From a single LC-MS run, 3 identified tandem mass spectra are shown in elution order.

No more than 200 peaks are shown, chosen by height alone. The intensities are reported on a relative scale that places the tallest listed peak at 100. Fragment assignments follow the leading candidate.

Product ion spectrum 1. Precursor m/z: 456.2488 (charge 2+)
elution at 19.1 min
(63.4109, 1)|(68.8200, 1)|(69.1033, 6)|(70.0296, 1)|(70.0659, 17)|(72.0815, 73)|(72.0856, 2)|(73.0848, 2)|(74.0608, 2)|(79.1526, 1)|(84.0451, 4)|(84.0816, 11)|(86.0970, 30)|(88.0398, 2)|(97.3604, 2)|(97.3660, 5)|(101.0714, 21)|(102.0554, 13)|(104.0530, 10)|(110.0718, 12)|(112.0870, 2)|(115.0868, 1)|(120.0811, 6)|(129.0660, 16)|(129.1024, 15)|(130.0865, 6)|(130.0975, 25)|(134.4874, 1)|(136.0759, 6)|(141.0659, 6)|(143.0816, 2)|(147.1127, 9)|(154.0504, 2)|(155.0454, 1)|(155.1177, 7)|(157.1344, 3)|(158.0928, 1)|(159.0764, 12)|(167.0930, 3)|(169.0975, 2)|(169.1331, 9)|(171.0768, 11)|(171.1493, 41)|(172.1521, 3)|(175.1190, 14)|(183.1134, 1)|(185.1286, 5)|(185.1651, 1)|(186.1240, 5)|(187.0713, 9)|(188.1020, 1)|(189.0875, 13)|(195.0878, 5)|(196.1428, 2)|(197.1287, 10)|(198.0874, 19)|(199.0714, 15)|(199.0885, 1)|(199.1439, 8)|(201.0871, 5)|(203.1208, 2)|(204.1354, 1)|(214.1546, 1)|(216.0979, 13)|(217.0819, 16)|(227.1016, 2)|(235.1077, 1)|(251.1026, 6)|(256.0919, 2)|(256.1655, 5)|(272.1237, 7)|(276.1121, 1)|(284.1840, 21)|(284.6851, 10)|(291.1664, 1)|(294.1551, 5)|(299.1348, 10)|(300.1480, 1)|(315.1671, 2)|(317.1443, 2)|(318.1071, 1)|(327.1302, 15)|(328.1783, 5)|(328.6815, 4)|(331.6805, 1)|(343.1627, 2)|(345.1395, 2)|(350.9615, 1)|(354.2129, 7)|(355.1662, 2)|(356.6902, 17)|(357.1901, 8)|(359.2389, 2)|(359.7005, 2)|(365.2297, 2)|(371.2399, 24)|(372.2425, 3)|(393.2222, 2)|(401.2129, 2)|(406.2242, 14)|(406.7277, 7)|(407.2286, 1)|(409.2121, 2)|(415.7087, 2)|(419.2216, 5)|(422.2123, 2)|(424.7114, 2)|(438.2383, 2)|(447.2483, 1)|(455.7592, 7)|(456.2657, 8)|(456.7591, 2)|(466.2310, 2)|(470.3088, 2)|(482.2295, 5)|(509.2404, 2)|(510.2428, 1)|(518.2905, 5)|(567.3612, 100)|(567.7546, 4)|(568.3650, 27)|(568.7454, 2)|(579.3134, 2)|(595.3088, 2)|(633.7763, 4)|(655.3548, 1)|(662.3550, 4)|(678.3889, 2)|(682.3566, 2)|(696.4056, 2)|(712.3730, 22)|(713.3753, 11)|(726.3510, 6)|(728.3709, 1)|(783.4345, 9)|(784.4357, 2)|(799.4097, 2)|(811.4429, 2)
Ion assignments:
y(1)	175.1190
y(3)	371.2399
y(4)	470.3088
y(5)	567.3612
y(5)++	284.1840
y(6)	696.4056
y(7)	783.4345
b(2)	129.0660
b(3)	216.0979
b(4)	345.1395
y(1)-NH3	158.0928
y(3)-NH3	354.2129
y(6)-H2O	678.3889
b(3)-H2O	198.0874
b(4)-H2O	327.1302
a(2)	101.0714
a(3)	188.1020
a(4)	317.1443
p-H2O++	447.2483
internal AS-H2O	141.0659
internal AS	159.0764
internal PV-CO	169.1331
internal SE-CO	189.0875
internal PV	197.1287
internal SE-H2O	199.0714
internal SE	217.0819
internal EP	227.1016
immonium P	70.0659
immonium V	72.0815
immonium E-H2O	84.0451
immonium E	102.0554
immonium R-NH3	112.0870
immonium V isotope	73.0848
b(3)-H2O isotope	199.0885
y(5)++ isotope	284.6851
y(3) isotope	372.2425
y(5) isotope	568.3650
y(7) isotope	784.4357
Shortlist:
#1 GASEPVPVR | 99%
Mass error: -4.6 ppm
Bonds covered: 6 of 8
Source protein: 3-phosphoshikimate 1-carboxyvinyltransferase (aroA, A1B474)
Residues the ladder does not order: G1-A2, P7-V8

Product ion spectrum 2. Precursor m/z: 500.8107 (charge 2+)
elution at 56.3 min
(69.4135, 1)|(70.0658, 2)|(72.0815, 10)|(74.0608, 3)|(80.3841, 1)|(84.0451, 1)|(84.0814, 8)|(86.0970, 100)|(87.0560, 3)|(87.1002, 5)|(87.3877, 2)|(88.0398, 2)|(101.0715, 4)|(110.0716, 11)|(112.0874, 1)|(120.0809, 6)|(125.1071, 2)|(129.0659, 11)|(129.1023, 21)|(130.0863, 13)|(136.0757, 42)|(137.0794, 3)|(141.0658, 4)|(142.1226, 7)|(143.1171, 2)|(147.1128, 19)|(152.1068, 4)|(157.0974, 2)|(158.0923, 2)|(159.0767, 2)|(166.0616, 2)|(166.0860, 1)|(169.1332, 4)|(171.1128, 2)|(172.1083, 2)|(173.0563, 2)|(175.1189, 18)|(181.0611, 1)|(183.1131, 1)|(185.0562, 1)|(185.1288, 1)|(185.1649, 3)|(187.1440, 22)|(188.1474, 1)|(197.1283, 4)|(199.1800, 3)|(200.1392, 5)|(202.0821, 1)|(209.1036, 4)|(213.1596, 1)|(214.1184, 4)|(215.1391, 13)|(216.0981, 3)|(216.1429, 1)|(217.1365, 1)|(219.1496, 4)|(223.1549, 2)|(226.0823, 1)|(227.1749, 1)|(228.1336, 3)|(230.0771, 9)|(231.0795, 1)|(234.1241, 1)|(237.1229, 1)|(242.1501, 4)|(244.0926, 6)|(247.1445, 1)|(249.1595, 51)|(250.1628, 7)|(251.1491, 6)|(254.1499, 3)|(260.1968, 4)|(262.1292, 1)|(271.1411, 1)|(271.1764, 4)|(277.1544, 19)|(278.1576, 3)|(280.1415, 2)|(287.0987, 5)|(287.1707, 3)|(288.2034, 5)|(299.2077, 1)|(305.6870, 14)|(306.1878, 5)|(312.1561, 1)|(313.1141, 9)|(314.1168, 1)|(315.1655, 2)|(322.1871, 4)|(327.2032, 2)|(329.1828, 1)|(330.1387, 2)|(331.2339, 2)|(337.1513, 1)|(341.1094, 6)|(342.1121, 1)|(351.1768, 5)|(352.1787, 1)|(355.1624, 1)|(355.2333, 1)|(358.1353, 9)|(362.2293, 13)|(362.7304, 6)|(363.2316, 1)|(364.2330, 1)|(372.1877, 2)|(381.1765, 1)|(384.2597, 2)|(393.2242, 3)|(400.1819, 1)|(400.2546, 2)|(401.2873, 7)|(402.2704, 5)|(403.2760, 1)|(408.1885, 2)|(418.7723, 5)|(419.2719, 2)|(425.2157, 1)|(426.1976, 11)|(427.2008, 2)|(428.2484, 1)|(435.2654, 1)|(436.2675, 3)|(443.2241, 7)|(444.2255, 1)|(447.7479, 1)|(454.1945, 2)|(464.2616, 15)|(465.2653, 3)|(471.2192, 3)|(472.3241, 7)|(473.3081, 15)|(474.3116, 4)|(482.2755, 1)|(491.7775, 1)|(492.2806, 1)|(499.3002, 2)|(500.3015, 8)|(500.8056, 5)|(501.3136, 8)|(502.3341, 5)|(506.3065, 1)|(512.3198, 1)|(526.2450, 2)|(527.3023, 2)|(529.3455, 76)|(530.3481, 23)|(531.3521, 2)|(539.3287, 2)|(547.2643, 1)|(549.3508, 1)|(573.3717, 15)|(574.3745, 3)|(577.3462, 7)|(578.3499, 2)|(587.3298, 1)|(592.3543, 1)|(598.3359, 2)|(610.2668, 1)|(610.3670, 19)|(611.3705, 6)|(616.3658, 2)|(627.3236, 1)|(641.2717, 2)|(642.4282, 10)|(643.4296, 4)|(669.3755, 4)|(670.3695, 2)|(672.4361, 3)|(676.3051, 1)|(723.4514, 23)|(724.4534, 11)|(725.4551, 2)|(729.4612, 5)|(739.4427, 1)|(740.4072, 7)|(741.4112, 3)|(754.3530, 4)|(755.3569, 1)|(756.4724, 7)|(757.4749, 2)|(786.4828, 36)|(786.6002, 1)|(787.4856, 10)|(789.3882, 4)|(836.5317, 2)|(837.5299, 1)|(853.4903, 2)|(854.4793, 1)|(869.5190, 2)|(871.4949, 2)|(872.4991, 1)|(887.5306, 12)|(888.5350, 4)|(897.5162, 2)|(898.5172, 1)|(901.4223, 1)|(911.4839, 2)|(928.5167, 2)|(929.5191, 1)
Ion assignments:
y(1)	175.1189
y(2)	288.2034
y(3)	401.2873
y(5)	573.3717
y(6)	672.4361
y(7)	729.4612
y(8)	786.4828
y(9)	887.5306
b(2)	215.1391
b(4)	329.1828
b(5)	428.2484
y(1)-NH3	158.0923
y(2)-NH3	271.1764
y(3)-NH3	384.2597
y(9)-H2O	869.5190
y(9)-H2O++	435.2654
b(2)-H2O	197.1283
b(3)-H2O	254.1499
a(2)	187.1440
a(5)	400.2546
internal GGV	214.1184
internal TGG	216.0981
internal GVA	228.1336
internal TGGV	315.1655
immonium V	72.0815
immonium T	74.0608
immonium L/I	86.0970
immonium R-NH3	112.0874
immonium L/I isotope	87.1002
a(2) isotope	188.1474
b(2) isotope	216.1429
y(5) isotope	574.3745
y(8) isotope	787.4856
y(9) isotope	888.5350
Shortlist:
#1 LTGGVATLLR | 98%
Mass error: -0.8 ppm
Bonds covered: 8 of 9
Source protein: Dihydrolipoyl dehydrogenase (Pden_4760, A1BBC7)
Residues the ladder does not order: A6-T7
Likely co-fragmented peptide: VFLDYMGR (2+), giving b(2) 247.1445, y(4) 526.2450, y(5) 641.2717, y(6) 754.3530, y(7) 901.4223

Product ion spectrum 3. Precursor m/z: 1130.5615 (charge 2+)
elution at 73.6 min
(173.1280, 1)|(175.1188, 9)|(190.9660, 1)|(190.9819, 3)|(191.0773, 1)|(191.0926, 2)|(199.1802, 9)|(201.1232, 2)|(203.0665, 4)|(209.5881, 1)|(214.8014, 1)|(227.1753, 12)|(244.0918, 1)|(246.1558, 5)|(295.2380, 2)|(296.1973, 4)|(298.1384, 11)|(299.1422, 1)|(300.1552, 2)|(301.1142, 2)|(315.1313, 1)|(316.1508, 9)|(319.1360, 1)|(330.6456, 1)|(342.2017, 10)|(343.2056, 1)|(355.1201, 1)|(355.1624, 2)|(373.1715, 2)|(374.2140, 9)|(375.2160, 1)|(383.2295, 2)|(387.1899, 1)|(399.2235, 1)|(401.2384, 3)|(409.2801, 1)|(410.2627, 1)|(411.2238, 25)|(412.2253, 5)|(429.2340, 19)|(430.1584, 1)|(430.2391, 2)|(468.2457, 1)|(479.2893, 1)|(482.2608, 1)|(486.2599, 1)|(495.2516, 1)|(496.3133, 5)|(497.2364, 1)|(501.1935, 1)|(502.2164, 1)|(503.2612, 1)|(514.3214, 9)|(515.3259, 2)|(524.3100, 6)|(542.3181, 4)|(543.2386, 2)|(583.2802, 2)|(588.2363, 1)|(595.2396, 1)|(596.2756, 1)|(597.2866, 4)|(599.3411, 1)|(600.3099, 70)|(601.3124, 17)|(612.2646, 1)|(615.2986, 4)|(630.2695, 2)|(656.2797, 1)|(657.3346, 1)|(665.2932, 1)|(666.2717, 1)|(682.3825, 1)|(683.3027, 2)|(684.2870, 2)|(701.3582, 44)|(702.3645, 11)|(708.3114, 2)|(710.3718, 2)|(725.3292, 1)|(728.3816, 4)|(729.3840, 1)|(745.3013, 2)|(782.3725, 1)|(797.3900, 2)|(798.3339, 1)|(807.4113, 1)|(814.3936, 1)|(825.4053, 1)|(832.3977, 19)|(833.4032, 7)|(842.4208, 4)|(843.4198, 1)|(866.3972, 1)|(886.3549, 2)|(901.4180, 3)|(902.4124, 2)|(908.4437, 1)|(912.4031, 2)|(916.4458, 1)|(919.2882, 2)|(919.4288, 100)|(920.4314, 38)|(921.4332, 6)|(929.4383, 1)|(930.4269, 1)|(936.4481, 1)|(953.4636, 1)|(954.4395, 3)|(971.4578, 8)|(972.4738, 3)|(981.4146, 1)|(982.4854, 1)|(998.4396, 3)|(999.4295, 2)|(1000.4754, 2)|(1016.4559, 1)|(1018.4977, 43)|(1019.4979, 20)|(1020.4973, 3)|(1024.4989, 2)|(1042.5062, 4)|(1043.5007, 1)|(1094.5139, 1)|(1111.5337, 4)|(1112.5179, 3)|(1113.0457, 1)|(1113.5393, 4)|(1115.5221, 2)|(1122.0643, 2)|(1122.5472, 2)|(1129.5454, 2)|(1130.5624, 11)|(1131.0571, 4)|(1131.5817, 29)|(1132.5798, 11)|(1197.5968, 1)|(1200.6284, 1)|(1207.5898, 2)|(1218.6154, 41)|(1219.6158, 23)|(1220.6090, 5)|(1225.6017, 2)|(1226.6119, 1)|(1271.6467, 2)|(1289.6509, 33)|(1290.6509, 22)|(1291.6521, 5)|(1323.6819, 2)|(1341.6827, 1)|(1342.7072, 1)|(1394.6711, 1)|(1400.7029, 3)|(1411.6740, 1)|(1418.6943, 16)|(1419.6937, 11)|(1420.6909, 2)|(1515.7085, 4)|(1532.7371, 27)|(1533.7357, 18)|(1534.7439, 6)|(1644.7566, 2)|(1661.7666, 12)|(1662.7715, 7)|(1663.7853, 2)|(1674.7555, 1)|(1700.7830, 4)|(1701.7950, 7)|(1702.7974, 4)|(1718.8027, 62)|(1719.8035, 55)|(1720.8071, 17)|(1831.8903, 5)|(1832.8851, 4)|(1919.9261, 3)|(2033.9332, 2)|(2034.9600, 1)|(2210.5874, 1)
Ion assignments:
y(1)	175.1188
y(2)	246.1558
y(3)	374.2140
y(4)	503.2612
y(5)	600.3099
y(6)	701.3582
y(7)	832.3977
y(8)	919.4288
y(9)	1018.4977
y(11)	1218.6154
y(12)	1289.6509
y(13)	1418.6943
y(14)	1532.7371
y(15)	1661.7666
y(16)	1718.8027
y(17)	1831.8903
y(17)++	916.4458
y(19)	2033.9332
b(2)	227.1753
b(3)	342.2017
b(4)	429.2340
b(5)	542.3181
b(6)	599.3411
b(7)	728.3816
b(8)	842.4208
b(10)	1042.5062
b(13)	1341.6827
y(5)-NH3	583.2802
y(7)-H2O	814.3936
y(8)-H2O	901.4180
y(12)-H2O	1271.6467
y(14)-NH3	1515.7085
y(15)-NH3	1644.7566
y(16)-H2O	1700.7830
b(4)-H2O	411.2238
b(5)-H2O	524.3100
b(7)-H2O	710.3718
b(8)-NH3	825.4053
b(9)-H2O	953.4636
b(9)-NH3	954.4395
b(10)-H2O	1024.4989
b(11)-H2O	1111.5337
b(11)-NH3	1112.5179
b(12)-NH3	1225.6017
b(13)-H2O	1323.6819
a(2)	199.1802
a(4)	401.2384
a(5)	514.3214
p++	1130.5624
internal SI-CO	173.1280
internal SI	201.1232
internal DS	203.0665
internal EN	244.0918
internal LDS-H2O	298.1384
internal IGE	300.1552
internal GEN	301.1142
internal NEA	315.1313
internal LDS	316.1508
internal PEQ	355.1624
internal DSIG	373.1715
internal SIGE	387.1899
internal GENE	430.1584
internal LDS-H2O isotope	299.1422
b(3) isotope	343.2056
y(3) isotope	375.2160
b(4)-H2O isotope	412.2253
b(4) isotope	430.2391
a(5) isotope	515.3259
y(5) isotope	601.3124
y(6) isotope	702.3645
b(7) isotope	729.3840
y(7) isotope	833.4032
b(8) isotope	843.4198
y(8) isotope	920.4314
y(8) 2nd isotope	921.4332
y(9) isotope	1019.4979
y(9) 2nd isotope	1020.4973
b(10) isotope	1043.5007
p++ isotope	1131.0571
y(11) isotope	1219.6158
y(11) 2nd isotope	1220.6090
b(12)-NH3 isotope	1226.6119
y(12) isotope	1290.6509
y(12) 2nd isotope	1291.6521
y(13) isotope	1419.6937
y(13) 2nd isotope	1420.6909
y(14) isotope	1533.7357
y(14) 2nd isotope	1534.7439
y(15) isotope	1662.7715
y(15) 2nd isotope	1663.7853
y(16)-H2O isotope	1701.7950
y(16)-H2O 2nd isotope	1702.7974
y(16) isotope	1719.8035
y(16) 2nd isotope	1720.8071
y(17) isotope	1832.8851
Shortlist:
#1 LLDSIGENEASLVSMTPEQAR | 99%
Mass error: +1.4 ppm
Bonds covered: 18 of 20
Source protein: Fervidolysin, Serine peptidase, MEROPS family S08A (Pden_0950, A1B0L7)
Residues the ladder does not order: S11-L12

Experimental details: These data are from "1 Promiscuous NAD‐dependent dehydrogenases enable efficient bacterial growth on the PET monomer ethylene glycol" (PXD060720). The sample under study is from Paracoccus denitrificans SD1. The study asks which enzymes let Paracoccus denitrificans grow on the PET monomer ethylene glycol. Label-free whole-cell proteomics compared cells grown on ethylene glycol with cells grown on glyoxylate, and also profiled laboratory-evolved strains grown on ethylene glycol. Sample conditions: material: cells. Digestion was done with trypsin. The fragmentation method was HCD, and the measurements were made on Orbitrap Exploris 480.